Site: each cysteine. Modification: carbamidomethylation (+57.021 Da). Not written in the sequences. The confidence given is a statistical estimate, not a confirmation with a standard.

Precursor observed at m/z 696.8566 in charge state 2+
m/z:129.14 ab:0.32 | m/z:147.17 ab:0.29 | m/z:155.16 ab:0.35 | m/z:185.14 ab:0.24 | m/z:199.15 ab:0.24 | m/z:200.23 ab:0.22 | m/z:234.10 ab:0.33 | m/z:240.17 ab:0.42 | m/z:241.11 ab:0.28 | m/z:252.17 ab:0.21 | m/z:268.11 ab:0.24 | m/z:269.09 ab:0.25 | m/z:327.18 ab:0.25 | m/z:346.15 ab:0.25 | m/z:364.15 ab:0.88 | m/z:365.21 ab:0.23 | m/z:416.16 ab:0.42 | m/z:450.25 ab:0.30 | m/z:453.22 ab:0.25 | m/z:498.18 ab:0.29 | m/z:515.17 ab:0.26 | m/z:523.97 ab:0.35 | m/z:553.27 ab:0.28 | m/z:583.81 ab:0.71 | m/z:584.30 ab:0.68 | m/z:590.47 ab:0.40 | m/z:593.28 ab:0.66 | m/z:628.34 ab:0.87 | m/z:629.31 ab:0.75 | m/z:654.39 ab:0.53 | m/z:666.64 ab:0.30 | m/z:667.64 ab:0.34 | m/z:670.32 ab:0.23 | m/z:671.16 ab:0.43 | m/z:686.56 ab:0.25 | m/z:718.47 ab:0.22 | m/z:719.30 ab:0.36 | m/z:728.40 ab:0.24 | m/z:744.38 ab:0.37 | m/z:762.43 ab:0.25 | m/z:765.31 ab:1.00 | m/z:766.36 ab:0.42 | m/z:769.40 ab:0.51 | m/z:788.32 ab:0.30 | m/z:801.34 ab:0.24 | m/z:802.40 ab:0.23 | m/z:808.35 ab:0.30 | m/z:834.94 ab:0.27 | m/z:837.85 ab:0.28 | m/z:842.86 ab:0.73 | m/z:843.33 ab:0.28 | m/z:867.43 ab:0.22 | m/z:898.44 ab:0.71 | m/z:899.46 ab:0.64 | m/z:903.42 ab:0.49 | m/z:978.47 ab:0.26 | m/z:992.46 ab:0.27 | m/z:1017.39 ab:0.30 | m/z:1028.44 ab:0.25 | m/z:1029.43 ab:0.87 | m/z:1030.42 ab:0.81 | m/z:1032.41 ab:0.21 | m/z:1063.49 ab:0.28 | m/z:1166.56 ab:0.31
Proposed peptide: LLHMEDTLHQR [confident, 98%]
Modified residues: none
Molecular formula: C59H97N19O18S
Precursor error: +0.5 ppm
Explained intensity: 23%
Cleavages seen: 6 of 10
Observed mass: 1391.699 Da
Order not shown by the fragments: L8-R11
Assigned peaks: 553.27 y4, 654.39 y5 +T, 769.40 y6 +D, 898.44 y7 +E, 1029.43 y8 +M, 515.17 y8(2+), 1166.56 y9 +H, 583.81 y9(2+), 364.15 b3 +LLH, 346.15 b3-18, 199.15 a2, 365.21 b3 iso1

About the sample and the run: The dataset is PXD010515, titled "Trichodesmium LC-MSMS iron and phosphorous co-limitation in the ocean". The sample was prepared from Trichodesmium erythraeum IMS101. Conditions of this sample: strain: IMS101. The sample was digested using trypsin. The mass spectrometer was Orbitrap Fusion. Expect fragment mass errors of up to 0.5 m/z.